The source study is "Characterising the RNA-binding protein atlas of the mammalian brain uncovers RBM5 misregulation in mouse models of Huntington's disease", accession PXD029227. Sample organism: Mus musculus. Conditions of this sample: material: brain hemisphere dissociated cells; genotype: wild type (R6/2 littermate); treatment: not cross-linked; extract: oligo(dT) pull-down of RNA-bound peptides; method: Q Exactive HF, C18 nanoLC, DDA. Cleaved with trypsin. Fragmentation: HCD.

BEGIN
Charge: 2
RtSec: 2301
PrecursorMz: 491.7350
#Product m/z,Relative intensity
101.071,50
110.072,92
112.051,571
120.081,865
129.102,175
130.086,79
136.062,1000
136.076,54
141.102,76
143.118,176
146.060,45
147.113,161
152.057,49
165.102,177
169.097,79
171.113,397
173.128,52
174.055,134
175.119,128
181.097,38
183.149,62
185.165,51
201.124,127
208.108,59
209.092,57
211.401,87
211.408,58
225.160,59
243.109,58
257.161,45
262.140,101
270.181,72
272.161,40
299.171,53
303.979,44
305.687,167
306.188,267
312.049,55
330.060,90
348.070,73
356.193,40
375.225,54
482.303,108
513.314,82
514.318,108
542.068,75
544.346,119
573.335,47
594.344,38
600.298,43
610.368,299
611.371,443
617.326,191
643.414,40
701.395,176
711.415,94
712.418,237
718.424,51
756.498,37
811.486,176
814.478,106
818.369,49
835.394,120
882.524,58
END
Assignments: {"101.071": "imm Q", "120.081": "imm F", "129.102": "y1-H2O", "130.086": "y1-NH3", "147.113": "y1", "262.140": "y2", "375.225": "y3", "600.298": "y5-NH3", "617.326": "y5", "818.369": "y6-NH3", "835.394": "y6"}
Potential peptides:
1. FW(diox)NQLDK (0.75)
Measured neutral mass: 981.455 Da